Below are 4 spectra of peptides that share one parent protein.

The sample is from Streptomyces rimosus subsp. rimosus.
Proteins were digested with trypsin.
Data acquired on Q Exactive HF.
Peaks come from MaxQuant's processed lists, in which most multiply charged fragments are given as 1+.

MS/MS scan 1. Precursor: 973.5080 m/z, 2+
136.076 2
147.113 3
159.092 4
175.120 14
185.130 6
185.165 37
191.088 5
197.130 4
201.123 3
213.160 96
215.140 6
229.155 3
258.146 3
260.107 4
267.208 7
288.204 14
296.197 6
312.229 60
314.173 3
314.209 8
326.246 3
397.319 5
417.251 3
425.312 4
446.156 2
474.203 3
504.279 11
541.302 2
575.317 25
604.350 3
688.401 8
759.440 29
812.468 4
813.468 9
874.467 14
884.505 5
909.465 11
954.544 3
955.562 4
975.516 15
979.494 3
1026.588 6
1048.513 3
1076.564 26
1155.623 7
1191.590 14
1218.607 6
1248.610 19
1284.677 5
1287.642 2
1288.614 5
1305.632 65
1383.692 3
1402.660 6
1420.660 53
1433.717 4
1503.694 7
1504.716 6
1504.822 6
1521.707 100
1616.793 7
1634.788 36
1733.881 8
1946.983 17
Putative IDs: {"VLVITDGGDTTDAIASELR": "99%"}
Peak annotations:
mz,ion
1521.707,y15
213.160,b2
1305.632,y13
312.229,b3
1420.660,y14
185.165,a2
1634.788,y16
759.440,y7
1076.564,y10
575.317,y5
1248.610,y12
975.516,y9
874.467,y8
1191.590,y11
175.120,y1
288.204,y2
504.279,y4
688.401,y6
314.209,int(VIT)
1503.694,y15-H2O
1616.793,y16-H2O
215.140,int(IT)
1402.660,y14-H2O
185.130,int(AI)
296.197,int(VIT-H2O)
397.319,a4
1288.614,y13-NH3
197.130,int(IT-H2O)
425.312,b4
417.251,y3
326.246,int(LVI)

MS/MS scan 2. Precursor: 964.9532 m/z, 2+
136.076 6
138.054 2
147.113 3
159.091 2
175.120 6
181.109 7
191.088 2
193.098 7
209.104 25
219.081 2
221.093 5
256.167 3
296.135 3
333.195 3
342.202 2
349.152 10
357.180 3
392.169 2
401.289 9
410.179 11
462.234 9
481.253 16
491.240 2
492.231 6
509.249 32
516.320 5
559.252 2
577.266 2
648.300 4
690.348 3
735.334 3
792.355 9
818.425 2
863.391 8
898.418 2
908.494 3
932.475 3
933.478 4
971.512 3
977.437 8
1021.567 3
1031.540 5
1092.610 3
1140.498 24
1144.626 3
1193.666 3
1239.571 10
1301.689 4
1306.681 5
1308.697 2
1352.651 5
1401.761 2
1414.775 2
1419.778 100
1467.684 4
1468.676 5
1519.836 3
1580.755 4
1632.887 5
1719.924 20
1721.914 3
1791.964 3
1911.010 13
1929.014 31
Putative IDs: {"GYQLDLVYNAGSGEEWK": "99%"}
Peak annotations:
mz,ion
1140.498,y10
1239.571,y11
349.152,b3
462.234,b4
792.355,y7
977.437,y9
863.391,y8
193.098,a2
136.076,immonium Y
221.093,b2
1352.651,y12
1468.676,b14 13C
1467.684,b14
648.300,y5
1580.755,y14
357.180,int(QLD)
735.334,y6
147.113,y1
333.195,y2
690.348,b6
342.202,int(LDL)
577.266,b5
159.091,immonium W
559.252,b5-H2O

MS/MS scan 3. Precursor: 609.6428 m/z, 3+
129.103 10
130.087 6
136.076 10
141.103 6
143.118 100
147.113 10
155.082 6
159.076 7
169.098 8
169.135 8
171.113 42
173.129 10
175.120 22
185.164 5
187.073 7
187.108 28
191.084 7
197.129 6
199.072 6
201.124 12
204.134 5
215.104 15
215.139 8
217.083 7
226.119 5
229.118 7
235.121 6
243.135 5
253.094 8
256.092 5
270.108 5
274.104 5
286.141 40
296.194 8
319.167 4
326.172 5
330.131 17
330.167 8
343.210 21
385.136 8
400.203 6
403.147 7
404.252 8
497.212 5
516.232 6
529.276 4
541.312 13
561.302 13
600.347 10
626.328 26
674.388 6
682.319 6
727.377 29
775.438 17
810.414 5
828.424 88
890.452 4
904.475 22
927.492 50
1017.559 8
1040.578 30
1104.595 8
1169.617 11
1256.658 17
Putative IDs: {"GLDVDASELVTGEHSGLK": "99%"}
Peak annotations:
mz,ion
143.118,a2
828.424,y8
927.492,y9
171.113,b2
286.141,b3
1040.578,y10
727.377,y7
187.108,int(DV-CO)
1256.658,y12
330.131,int(DVD)
215.104,int(DV)
541.312,y5
201.124,int(VT)
1169.617,y11
129.103,y1-H2O
173.129,int(VT-CO)
147.113,y1
215.139,int(EL-CO)
330.167,int(SEL)
404.252,y4
403.147,int(DASE)
159.076,int(AS)
217.083,int(SE)
229.118,int(LD)
187.073,int(DA)
130.087,y1-NH3
199.072,int(SE-H2O)
810.414,y8-H2O
274.104,int(DAS)
256.092,int(DAS-H2O)
243.135,int(EL)

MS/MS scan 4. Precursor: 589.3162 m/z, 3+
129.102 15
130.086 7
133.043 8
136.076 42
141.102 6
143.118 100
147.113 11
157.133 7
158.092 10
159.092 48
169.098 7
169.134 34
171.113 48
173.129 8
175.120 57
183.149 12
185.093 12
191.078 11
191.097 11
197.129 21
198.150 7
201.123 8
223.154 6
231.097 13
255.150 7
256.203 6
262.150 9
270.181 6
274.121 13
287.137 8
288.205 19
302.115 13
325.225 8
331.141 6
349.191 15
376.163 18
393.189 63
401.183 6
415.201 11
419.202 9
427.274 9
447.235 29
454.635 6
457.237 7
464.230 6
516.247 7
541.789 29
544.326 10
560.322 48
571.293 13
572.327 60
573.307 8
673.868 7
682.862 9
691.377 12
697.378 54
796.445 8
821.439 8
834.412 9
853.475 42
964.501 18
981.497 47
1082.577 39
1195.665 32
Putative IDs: {"GIVDWLTQGVHLGQSR": "99%"}
Peak annotations:
mz,ion
143.118,a2
175.120,y1
697.378,y6
159.092,immonium W
560.322,y5
171.113,b2
853.475,y8
1082.577,y10
1195.665,y11
541.789,y10^2+
447.235,y4
964.501,y9-NH3
349.191,y6^2+
302.115,int(DW)
571.293,b5
274.121,int(DW-CO)
691.377,y12^2+
415.201,int(DWL)
158.092,y1-NH3
682.862,y12-NH3^2+
262.150,y2
287.137,int(TQG)
796.445,y7
516.247,int(DWLT)
270.181,b3
401.183,int(VDW)

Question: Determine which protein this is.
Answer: Secreted protein (SRIMR7_30095, A0ABY3Z7W2).

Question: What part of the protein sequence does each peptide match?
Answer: VLVITDGGDTTDAIASELR (68-86), GIVDWLTQGVHLGQSR (280-295), GYQLDLVYNAGSGEEWK (353-369), GLDVDASELVTGEHSGLK (445-462).

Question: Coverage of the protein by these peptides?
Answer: In residues: 70 of 712, or 10%.